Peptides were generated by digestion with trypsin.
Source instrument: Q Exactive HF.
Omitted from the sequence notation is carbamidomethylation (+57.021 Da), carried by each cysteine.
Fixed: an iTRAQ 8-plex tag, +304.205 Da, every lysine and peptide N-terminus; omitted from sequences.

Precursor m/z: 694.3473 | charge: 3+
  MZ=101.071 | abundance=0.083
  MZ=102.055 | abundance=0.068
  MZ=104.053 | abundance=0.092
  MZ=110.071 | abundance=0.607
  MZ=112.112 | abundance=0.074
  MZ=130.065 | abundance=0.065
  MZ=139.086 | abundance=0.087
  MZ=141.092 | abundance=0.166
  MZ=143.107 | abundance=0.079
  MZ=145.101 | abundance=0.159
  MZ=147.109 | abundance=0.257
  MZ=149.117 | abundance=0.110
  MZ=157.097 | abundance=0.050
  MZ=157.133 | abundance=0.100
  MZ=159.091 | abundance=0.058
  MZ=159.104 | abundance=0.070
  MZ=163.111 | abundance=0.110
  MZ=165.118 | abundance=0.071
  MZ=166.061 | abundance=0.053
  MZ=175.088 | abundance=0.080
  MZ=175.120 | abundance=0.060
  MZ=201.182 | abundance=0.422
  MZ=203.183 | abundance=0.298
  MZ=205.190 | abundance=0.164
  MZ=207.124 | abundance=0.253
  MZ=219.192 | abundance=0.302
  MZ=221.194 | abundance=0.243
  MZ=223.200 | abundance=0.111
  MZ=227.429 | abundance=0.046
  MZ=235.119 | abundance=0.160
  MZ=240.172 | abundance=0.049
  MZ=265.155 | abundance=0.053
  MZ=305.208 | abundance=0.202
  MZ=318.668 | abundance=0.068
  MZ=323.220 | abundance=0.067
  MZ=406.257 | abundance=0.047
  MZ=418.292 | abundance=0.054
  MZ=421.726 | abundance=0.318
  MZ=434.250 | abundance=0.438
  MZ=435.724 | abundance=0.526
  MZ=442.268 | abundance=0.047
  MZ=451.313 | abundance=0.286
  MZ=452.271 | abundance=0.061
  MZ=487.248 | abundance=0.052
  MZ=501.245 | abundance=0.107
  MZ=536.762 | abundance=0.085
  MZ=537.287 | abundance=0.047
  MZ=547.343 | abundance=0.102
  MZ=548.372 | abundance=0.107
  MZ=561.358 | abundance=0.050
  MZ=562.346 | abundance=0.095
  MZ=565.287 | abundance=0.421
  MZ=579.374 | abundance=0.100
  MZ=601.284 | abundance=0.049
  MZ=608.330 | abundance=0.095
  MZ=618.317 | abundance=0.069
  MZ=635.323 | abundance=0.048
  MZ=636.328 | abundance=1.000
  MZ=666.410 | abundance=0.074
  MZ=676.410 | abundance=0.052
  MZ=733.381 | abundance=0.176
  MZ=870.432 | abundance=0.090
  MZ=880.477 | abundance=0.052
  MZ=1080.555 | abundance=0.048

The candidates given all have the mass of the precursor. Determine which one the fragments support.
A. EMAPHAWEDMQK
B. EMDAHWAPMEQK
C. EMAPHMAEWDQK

Pick C, EMAPHMAEWDQK.

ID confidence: almost certain
Fragment ions: 451.313: y1; 579.374: y2; 880.477: y4; 1080.555: y6; 434.250: b1; 565.287: b2; 636.328: b3; 733.381: b4; 870.432: b5; 435.724: b5(2+); 501.245: b6(2+); 536.762: b7(2+); 601.284: b8(2+); 561.358: y2-18; 562.346: y2-17; 618.317: b3-18; 406.257: a1; 608.330: a3; 207.124: int PH-28; 235.119: int PH; 101.071: Imm-Q; 102.055: Imm-E; 104.053: Imm-M; 110.071: Imm-H; 159.091: Imm-W; 305.208: cleaved tag